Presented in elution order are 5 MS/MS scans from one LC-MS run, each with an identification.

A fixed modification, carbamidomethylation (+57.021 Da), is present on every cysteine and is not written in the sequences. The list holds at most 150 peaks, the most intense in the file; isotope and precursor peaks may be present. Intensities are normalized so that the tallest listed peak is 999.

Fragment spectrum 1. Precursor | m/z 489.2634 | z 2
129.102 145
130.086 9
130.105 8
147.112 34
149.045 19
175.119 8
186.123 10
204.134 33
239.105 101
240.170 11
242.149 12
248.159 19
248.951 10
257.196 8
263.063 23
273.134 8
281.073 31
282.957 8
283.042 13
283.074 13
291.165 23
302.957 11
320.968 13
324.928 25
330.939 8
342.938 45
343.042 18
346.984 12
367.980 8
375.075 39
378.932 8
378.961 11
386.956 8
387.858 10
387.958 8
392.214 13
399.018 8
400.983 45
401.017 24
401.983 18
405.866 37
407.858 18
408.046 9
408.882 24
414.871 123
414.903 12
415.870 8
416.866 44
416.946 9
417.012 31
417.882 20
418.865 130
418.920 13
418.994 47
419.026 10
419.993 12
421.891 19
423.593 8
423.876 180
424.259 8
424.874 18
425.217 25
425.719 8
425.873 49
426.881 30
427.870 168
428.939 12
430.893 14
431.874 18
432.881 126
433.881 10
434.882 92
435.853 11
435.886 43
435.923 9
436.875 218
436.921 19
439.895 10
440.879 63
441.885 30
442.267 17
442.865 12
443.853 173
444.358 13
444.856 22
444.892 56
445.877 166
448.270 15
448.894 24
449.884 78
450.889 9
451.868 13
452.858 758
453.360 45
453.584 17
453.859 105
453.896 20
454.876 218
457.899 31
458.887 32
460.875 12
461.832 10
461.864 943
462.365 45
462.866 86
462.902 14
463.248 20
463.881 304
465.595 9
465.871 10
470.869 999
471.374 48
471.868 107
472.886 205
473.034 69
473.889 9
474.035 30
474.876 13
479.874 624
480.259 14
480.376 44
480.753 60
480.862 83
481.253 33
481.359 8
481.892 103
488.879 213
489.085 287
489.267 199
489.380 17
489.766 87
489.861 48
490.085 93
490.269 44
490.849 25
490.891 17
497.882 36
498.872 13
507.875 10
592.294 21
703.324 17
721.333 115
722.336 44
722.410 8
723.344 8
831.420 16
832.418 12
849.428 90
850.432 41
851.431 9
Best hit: KKEEATSGK
Certainty: highly likely
Modified residues: none
Molecular formula: C40H72N12O16
Calculated monoisotopic mass: 976.5189 Da
Mass error: -6.8 ppm
Explained intensity: 12%
Fragment assignments: [(489.267, "precursor++"), (129.102, "y1-H2O+"), (721.333, "y7+"), (849.428, "y8+"), (489.766, "precursor++ isotope"), (480.753, "precursor-NH3++"), (490.269, "precursor++ 2nd isotope"), (722.336, "y7+ isotope"), (850.432, "y8+ isotope"), (147.112, "y1+"), (204.134, "y2+"), (481.253, "precursor-NH3++ isotope"), (425.217, "y8++"), (291.165, "y3+"), (592.294, "y6+"), (463.248, "y5+"), (703.324, "y7-H2O+"), (831.420, "b8+"), (480.259, "precursor-H2O++"), (392.214, "y4+"), (832.418, "b8+ isotope"), (240.170, "b2-NH3+"), (186.123, "y2-H2O+"), (130.086, "y1-NH3+"), (851.431, "y8+ 2nd isotope"), (257.196, "b2+"), (425.719, "y8++ isotope"), (130.105, "y1-H2O+ isotope"), (723.344, "y7+ 2nd isotope")]

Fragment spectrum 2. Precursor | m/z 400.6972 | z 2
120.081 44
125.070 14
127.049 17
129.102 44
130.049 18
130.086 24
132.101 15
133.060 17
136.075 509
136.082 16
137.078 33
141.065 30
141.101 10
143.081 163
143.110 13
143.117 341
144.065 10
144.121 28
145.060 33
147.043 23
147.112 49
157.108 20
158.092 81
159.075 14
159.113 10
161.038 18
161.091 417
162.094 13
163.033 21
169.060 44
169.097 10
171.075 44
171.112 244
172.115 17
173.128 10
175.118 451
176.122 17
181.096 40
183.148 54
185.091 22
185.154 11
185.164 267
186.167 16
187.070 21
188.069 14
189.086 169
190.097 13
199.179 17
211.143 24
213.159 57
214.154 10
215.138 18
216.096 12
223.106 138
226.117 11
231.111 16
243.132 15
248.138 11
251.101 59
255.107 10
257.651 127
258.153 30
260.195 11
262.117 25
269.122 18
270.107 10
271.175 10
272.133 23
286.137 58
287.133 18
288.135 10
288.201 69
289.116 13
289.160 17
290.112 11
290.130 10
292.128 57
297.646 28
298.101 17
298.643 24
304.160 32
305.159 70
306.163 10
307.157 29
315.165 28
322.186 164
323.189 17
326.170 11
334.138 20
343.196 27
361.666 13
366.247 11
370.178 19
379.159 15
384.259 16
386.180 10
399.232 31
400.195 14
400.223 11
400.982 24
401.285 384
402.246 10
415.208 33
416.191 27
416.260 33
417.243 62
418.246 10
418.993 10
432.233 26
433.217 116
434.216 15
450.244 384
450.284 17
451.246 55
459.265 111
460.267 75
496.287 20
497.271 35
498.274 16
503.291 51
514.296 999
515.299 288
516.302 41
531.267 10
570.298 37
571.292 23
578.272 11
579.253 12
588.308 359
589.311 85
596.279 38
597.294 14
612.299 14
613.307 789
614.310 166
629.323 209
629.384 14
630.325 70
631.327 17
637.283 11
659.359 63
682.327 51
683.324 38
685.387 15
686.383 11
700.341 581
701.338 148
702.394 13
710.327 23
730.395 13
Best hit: (pyro)-QGESQLR
Certainty: highly likely
Modified residues: cyclisation to pyroglutamate on the N-terminus
Molecular formula: C32H53N11O13
Calculated monoisotopic mass: 799.3824 Da
Mass error: -3.2 ppm
Explained intensity: 8%
Protein: Titin (Ttn, A2ASS6)
Fragment assignments: [(175.118, "y1+"), (158.092, "y1-NH3+"), (288.201, "y2+"), (503.291, "y4+"), (169.060, "b2+"), (416.260, "y3+"), (141.065, "a2+"), (157.108, "y1-H2O+"), (298.101, "b3+"), (176.122, "y1+ isotope"), (271.175, "y2-NH3+"), (270.107, "a3+")]

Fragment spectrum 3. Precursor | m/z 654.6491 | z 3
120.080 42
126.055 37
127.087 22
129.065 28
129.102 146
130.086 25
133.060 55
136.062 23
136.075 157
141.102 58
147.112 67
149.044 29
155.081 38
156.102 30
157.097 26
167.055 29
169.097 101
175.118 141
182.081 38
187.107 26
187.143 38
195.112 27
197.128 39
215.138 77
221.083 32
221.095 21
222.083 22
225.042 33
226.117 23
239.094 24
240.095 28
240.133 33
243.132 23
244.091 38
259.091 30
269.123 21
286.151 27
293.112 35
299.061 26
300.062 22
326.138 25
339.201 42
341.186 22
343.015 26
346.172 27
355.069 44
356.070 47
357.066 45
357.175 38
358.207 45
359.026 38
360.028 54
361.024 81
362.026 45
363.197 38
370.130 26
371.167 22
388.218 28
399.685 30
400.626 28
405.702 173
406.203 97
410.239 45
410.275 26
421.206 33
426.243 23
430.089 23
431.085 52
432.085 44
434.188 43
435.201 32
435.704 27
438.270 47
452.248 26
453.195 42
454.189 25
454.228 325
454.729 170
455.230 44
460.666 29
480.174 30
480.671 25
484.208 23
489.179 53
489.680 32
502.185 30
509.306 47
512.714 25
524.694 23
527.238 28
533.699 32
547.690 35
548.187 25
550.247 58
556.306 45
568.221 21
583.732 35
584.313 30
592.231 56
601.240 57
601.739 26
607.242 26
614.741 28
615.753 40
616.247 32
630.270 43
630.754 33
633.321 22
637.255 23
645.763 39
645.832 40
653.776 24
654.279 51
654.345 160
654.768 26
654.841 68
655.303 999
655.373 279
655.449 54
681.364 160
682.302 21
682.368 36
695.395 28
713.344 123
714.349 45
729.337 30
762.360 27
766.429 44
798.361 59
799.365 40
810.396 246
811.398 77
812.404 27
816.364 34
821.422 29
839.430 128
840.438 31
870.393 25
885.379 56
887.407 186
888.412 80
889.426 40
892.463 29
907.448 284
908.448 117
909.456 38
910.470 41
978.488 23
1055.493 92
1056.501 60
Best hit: KEENEVSAPAPPPEEPNK
Certainty: almost certain
Modified residues: none
Molecular formula: C84H132N22O32
Calculated monoisotopic mass: 1960.9378 Da
Mass error: -6.3 ppm
Explained intensity: 34%
Protein: Myosin-binding protein C, slow-type (Mybpc1, Q6P6L5)
Fragment assignments: [(454.228, "y8++"), (907.448, "y8+"), (810.396, "y7+"), (887.407, "b8+"), (405.702, "y7++"), (454.729, "y8++ isotope"), (129.102, "y1-H2O+"), (713.344, "y6+"), (908.448, "y8+ isotope"), (406.203, "y7++ isotope"), (1055.493, "b10+"), (888.412, "b8+ isotope"), (811.398, "y7+ isotope"), (147.112, "y1+"), (1056.501, "b10+ isotope"), (798.361, "b7-H2O+"), (550.247, "int(PPPEE)"), (714.349, "y6+ isotope"), (358.207, "y3+"), (455.230, "y8++ 2nd isotope"), (630.270, "b5+"), (453.195, "int(PPEE)"), (799.365, "b7-H2O+ isotope"), (357.175, "y6++"), (909.456, "y8+ 2nd isotope"), (816.364, "b7+"), (421.206, "int(PPPE)"), (240.133, "b2-H2O+"), (435.201, "b8-H2O++"), (729.337, "b6+"), (399.685, "b7-H2O++"), (435.704, "b8-H2O++ isotope"), (812.404, "y7+ 2nd isotope"), (130.086, "y1-NH3+"), (978.488, "y9+")]

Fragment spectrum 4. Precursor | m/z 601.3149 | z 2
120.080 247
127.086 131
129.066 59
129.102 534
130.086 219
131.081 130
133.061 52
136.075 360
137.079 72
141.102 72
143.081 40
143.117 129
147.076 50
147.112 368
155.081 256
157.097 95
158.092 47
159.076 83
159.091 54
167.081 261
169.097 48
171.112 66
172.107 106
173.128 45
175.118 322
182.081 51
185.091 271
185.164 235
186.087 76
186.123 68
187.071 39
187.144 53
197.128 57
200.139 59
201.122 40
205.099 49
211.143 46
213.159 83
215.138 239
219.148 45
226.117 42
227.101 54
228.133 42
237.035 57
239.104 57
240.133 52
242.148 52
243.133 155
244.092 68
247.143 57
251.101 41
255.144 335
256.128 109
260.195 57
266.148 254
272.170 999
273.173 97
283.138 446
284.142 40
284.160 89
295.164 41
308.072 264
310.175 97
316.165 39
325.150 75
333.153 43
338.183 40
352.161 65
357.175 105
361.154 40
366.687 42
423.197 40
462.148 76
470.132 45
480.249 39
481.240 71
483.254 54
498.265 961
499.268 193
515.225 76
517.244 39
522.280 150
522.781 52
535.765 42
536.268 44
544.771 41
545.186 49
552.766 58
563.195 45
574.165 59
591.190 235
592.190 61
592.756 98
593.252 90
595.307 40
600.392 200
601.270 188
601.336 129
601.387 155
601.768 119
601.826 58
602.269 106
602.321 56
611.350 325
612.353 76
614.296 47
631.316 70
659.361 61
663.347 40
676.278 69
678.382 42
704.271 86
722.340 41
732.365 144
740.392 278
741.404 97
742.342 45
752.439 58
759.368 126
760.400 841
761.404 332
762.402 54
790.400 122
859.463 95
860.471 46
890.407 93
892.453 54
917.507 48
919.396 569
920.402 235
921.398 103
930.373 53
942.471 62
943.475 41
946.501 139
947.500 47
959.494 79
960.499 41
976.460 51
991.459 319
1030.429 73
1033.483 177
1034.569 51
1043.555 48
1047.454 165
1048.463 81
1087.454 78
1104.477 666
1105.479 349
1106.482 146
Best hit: SAPSVPSQGLMK
Certainty: highly likely
Modified residues: none
Molecular formula: C51H88N14O17S
Calculated monoisotopic mass: 1200.6173 Da
Mass error: -1.7 ppm
Explained intensity: 17%
Protein: Myopalladin (Mypn, Q5DTJ9)
Fragment assignments: [(760.400, "y7+"), (129.102, "y1-H2O+"), (147.112, "y1+"), (761.404, "y7+ isotope"), (130.086, "y1-NH3+"), (522.280, "y10++"), (946.501, "y9+"), (131.081, "a2+"), (256.128, "b3+"), (859.463, "y8+"), (159.076, "b2+"), (325.150, "b4-H2O+"), (762.402, "y7+ 2nd isotope"), (522.781, "y10++ isotope"), (1043.555, "y10+"), (947.500, "y9+ isotope"), (860.471, "y8+ isotope"), (228.133, "a3+"), (663.347, "y6+")]

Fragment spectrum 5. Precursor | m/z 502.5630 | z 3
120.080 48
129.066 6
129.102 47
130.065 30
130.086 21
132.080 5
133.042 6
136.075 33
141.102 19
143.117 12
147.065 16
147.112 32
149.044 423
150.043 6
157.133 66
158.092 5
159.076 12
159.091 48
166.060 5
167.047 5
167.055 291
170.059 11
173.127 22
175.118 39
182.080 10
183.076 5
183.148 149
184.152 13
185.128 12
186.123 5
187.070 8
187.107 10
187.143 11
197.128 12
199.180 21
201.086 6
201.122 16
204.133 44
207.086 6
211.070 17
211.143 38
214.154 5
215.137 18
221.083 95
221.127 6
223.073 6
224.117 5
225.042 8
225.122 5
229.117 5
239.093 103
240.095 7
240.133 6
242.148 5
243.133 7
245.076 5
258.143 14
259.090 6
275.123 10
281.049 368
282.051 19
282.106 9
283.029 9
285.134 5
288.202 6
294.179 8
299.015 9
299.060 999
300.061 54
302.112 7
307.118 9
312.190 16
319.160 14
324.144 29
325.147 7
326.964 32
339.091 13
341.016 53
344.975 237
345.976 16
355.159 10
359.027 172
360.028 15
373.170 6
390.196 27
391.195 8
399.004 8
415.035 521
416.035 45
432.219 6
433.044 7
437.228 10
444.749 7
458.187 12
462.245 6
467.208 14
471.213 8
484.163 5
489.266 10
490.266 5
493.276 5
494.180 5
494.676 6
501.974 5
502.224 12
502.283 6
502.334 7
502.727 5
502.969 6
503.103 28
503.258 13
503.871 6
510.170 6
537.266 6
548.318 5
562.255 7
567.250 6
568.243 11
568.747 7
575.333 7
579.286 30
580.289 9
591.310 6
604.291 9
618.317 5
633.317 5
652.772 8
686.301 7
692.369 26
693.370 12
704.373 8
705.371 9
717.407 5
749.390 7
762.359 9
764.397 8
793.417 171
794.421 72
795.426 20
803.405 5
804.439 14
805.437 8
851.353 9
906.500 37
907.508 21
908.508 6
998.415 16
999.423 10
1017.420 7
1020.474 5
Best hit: ALWHFSCDVADGK
Certainty: highly likely
Modified residues: only the fixed ones
Molecular formula: C67H96N18O20S
Calculated monoisotopic mass: 1504.6769 Da
Mass error: -6.5 ppm
Explained intensity: 9%
Protein: Glycogen debranching enzyme (Agl, F8VPN4)
Fragment assignments: [(157.133, "a2+"), (120.080, "imm F"), (159.091, "imm W"), (129.102, "y1-H2O+"), (204.133, "y2+"), (147.112, "y1+"), (390.196, "y4+"), (130.086, "y1-NH3+"), (998.415, "y9+"), (319.160, "y3+"), (185.128, "b2+"), (568.243, "y10++"), (999.423, "y9+ isotope"), (489.266, "y5+"), (187.107, "y2-NH3+"), (851.353, "y8+"), (604.291, "y6+"), (652.772, "y11-NH3++"), (1017.420, "b8+"), (568.747, "y10++ isotope"), (373.170, "y4-NH3+"), (133.042, "imm C(cam)"), (186.123, "y2-H2O+"), (490.266, "y5+ isotope")]

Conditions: The analysed material came from Mus musculus. Quadriceps lysate (1 mg protein) enriched on multiplexed kinase inhibitor beads, then reduced, alkylated and digested with trypsin; C18 cleanup; nanoLC C18 120-min gradient; Orbitrap data-dependent acquisition with HCD. Recorded for this sample: strain: C57BL/6J; material: quadriceps muscle; extract: multiplexed kinase inhibitor bead enrichment. The digest was prepared with trypsin. Data were collected with HCD fragmentation on Q Exactive HF.